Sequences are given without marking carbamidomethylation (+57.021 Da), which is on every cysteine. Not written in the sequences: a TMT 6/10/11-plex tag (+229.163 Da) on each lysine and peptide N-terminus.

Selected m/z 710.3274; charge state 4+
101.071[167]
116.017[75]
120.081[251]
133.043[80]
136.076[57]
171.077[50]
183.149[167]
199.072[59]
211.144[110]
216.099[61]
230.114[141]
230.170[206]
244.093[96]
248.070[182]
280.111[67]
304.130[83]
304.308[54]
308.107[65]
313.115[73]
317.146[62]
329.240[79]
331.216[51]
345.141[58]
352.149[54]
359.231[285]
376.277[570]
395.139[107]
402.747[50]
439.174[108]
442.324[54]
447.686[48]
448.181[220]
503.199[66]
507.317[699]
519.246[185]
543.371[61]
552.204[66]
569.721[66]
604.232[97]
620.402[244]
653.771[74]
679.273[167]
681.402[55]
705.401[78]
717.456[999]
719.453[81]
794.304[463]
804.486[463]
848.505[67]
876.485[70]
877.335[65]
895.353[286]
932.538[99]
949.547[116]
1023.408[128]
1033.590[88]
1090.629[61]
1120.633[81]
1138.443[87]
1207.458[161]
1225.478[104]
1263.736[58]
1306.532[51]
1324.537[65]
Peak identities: 376.277 -> y1, 507.317 -> y2, 620.402 -> y3, 717.456 -> y4, 359.231 -> y4^2, 804.486 -> y5, 402.747 -> y5^2, 932.538 -> y6, 1033.590 -> y7, 1120.633 -> y8, 519.246 -> b2, 679.273 -> b3, 794.304 -> b4, 895.353 -> b5, 1023.408 -> b6, 1138.443 -> b7, 1225.478 -> b8, 1324.537 -> b9, 877.335 -> b5-H2O, 1207.458 -> b8-H2O, 1306.532 -> b9-H2O, 331.216 -> a1, 183.149 -> PL-CO internal, 211.144 -> PL internal, 216.099 -> QS internal, 230.114 -> TQ internal, 244.093 -> QD internal, 248.070 -> SC internal, 280.111 -> CF-CO internal, 308.107 -> CF internal, 317.146 -> STQ internal, 345.141 -> DTQ internal, 395.139 -> SCF internal, 101.071 -> imm. Q, 120.081 -> imm. F, 133.043 -> imm. C(cam), 230.170 -> intact tag
Top hit: ECCDTQDSVSCFSTQSPLMK
P(correct): 99%
Alternatives: none close
Modified residues: only the fixed ones; Mass error: +2.1 ppm; Explained intensity: 78%; Backbone bonds with an ion: 16 of 19; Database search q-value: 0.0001; Protein: Vitamin D-binding protein (Gc, P04276); Protein positions: 374-393

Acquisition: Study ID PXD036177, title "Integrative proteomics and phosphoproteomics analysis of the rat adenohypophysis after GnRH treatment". Sample organism: Rattus norvegicus. Experimental condition: material: adenohypophysis; multiplexed conditions: negative control and GnRH (gonadorelin) treated. The protein sample was treated with trypsin for digestion. The measurements used Q Exactive HF as the mass spectrometer and HCD for fragmentation.